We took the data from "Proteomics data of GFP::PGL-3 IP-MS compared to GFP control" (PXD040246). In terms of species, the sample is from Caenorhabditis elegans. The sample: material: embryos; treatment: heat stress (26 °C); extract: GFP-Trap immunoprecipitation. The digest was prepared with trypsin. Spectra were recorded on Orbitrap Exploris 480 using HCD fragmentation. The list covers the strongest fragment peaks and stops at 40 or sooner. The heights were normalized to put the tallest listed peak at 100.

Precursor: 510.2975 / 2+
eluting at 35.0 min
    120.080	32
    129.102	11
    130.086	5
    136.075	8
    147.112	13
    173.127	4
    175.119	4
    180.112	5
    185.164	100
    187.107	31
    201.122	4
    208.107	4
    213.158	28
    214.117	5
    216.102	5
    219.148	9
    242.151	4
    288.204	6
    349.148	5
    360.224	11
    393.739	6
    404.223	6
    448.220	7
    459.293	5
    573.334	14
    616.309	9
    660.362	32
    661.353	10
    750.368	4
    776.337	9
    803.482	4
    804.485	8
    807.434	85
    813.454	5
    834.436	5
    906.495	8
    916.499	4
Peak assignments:
| m/z | ion |
|---|---|
| 147.112 | y_1 +K |
| 459.293 | y_4 +VNV |
| 573.334 | y_5 +N |
| 807.434 | y_7 +FS |
| 404.223 | y_7^2+ |
| 906.495 | y_8 +V |
| 213.158 | b_2 +LV |
| 360.224 | b_3 +F |
| 660.362 | b_6 +SNV |
| 129.102 | y_1-18 |
| 130.086 | y_1-17 |
| 185.164 | a_2 |
| 214.117 | NV internal |
| 349.148 | FSN internal |
| 448.220 | VFSN internal |
| 120.080 | immonium F |
ID: LVFSNVNVK, confident, 99%
Modifications: none | Monoisotopic mass: 1018.5811 Da | Mass error: -0.7 ppm | Share of listed intensity explained: 71% | Bond coverage: 7 of 8 | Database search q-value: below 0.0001 | Taxon: Caenorhabditis elegans | Observed mass: 1018.580 Da | Order not fixed by the main ion series: N7-V8